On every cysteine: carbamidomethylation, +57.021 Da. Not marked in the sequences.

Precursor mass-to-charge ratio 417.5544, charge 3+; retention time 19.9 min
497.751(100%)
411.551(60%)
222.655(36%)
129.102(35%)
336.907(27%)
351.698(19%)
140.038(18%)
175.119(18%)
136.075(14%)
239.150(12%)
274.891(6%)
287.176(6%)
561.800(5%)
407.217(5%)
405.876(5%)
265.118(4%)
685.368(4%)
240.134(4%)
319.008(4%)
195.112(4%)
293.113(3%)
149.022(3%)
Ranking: {"QKYEEEIRR": "near certain, 99%"}
Precursor mass error: -0.1 ppm | Backbone bonds with an ion: 6 of 8 | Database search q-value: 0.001 | Observed mass: 1249.641 Da | Residues whose order the peaks leave open: Y3-E4, I7-R8
Matched peaks: Y immonium = 136.075; y1 = 175.119; y3++ = 222.655; b2-H2O = 239.150; b2-NH3 = 240.134; int. YE-CO = 265.118; y4++ = 287.176; int. YE = 293.113; y5++ = 351.698; y6-H2O++ = 407.217; precursor-H2O+++ = 411.551; y7++ = 497.751; y8++ = 561.800; y5-NH3 = 685.368

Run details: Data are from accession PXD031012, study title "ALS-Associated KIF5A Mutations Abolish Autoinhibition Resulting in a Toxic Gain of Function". organism=Homo sapiens. The study asks how ALS-linked KIF5A mutations causing exon 27 skipping alter the motor protein's function and interactions. V5-tagged wild-type KIF5A or the ALS mutant lacking exon 27 was expressed in a neuroblastoma cell line, immunoprecipitated, and its interacting proteins were identified by LC-MS/MS. The sample: strain: SK-N-AS; material: cell lysate; genotype: V5-KIF5A wild type; treatment: anti-V5 immunoprecipitation; time: 24 h after transfection; extract: V5 immunoprecipitate eluate; method: nanoLC C18, positive mode, DDA, Q Exactive. The protease used was trypsin.